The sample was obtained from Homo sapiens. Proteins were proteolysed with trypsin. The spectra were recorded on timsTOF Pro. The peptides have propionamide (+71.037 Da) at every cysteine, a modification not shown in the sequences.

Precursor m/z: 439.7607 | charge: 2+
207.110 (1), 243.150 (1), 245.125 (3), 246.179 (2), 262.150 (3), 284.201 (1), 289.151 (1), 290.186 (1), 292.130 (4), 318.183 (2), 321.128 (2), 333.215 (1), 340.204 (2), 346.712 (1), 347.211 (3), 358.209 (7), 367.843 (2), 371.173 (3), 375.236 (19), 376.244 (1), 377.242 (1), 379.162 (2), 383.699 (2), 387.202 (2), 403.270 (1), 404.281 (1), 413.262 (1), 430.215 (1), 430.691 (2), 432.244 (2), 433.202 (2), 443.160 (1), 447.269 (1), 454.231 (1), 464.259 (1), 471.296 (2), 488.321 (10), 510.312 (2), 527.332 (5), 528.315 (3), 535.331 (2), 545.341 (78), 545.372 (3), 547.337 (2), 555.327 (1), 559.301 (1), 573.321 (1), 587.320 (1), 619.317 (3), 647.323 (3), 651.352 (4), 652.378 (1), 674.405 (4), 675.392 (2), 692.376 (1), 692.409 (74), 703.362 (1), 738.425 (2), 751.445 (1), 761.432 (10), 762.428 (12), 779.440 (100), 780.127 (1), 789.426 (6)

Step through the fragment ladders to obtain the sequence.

At charge 2+, a precursor m/z of 439.7607 gives a neutral mass of 877.507 Da.

y ladder from the C-terminus, baseline water + proton = 19.018:
y2 262.150: +243.132 = a gap (could be D + K, or R + S, in either order)
y3 375.236: +113.086 = L/I
y4 488.321: +113.085 = L/I
y5 545.341: +57.020 = G
y6 692.409: +147.068 = F
y7 779.440: +87.031 = S
How far from the last y ion to MH+? 99.07 = V

Sequence with mass gaps: VSFGLL[243.132]. Read L as L or I.

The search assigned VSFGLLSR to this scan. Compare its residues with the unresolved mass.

SR weighs 243.133, for the gap of 243.132.
Whole peptide: calculated 877.502 Da, measured 877.507.

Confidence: confident
Labelled peaks: 262.150 -> y2 | 375.236 -> y3 | 488.321 -> y4 | 545.341 -> y5 | 692.409 -> y6 | 346.712 -> y6^2 | 779.440 -> y7 | 245.125 -> y2-NH3 | 358.209 -> y3-NH3 | 471.296 -> y4-NH3 | 527.332 -> y5-H2O | 528.315 -> y5-NH3 | 674.405 -> y6-H2O | 675.392 -> y6-NH3 | 761.432 -> y7-H2O | 292.130 -> internal-SFG | 318.183 -> internal-FGL